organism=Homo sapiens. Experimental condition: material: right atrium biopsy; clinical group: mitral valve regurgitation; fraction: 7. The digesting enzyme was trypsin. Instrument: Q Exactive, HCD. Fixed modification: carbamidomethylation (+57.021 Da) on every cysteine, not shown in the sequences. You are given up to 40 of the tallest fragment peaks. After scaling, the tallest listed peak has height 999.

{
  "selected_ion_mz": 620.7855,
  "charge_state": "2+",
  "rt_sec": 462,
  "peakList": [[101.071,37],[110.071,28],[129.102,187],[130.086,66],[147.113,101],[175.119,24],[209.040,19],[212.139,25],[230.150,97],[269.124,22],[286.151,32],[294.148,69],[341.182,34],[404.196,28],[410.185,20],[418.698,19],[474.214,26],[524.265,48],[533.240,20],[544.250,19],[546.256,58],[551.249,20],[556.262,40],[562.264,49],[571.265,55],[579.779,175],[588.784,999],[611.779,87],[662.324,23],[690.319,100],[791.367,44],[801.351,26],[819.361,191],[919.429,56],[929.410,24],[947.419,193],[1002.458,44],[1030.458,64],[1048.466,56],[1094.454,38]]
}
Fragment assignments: 147.113: y1 +K, 294.148: y2 +M[Oxidation], 551.249: y4 +EQ, 556.262: y8++, 286.151: b2 +ER, 562.264: b4 +EF, 690.319: b5 +Q, 819.361: b6 +E, 410.185: b6++, 947.419: b7 +Q, 474.214: b7++, 1094.454: b8 +M[Oxidation], 129.102: y1-H2O, 130.086: y1-NH3, 230.150: y2-CH4SO, 404.196: y3-H2O, 533.240: y4-H2O, 524.265: y8-CH4SO++, 269.124: b2-NH3, 544.250: b4-H2O, 801.351: b6-H2O, 929.410: b7-H2O, 1030.458: b8-CH4SO, 662.324: a5, 791.367: a6, 919.429: a7, 588.784: prec-CH4SO++, 611.779: prec-H2O++, 101.071: imm(Q)
Suggested sequence: EREFQEQM[Oxidation]K
P(correct): 99%
Modifications: oxidation on M8
Calculated mass: 1239.5554 Da
Precursor error: +0.9 ppm
Bond coverage: 7 of 8
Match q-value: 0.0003
Protein: Golgin subfamily A member 4 (GOLGA4, Q13439)
Measured neutral mass: 1239.556 Da
Order not fixed by the main ion series: E3-F4